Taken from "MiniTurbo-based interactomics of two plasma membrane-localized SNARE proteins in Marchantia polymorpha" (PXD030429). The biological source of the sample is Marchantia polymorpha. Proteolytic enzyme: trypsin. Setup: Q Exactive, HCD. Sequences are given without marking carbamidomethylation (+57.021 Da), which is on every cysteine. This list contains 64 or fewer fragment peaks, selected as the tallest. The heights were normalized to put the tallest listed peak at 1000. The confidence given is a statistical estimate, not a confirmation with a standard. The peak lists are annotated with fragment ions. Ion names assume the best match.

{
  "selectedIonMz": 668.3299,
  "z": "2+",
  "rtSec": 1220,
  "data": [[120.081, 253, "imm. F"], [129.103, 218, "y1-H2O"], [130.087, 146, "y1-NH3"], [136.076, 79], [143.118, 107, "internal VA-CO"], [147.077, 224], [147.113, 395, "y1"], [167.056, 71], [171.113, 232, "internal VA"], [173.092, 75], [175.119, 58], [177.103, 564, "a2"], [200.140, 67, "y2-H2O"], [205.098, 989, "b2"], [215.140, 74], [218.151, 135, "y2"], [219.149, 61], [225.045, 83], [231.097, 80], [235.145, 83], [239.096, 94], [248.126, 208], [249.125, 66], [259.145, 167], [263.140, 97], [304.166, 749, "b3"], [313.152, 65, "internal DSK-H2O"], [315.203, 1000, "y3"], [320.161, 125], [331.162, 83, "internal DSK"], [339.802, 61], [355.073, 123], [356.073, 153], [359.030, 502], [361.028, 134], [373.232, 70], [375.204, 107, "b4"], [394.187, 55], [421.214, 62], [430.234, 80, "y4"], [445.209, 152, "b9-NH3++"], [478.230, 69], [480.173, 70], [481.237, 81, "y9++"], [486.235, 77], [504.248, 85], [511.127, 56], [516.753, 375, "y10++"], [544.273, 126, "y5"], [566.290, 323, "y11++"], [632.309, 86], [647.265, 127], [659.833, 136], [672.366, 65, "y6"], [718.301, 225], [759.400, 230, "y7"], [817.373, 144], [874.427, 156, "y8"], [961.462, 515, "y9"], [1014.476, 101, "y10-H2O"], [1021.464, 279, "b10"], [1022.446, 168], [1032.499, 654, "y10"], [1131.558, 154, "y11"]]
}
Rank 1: GFVASDSKNDPAK
How sure: almost certain
Other contenders: none in contention
PTMs: none
Elemental formula: C57H90N16O21
Calculated monoisotopic mass: 1334.6466 Da
Precursor mass error: -1.0 ppm
Order taken from the database: G1-F2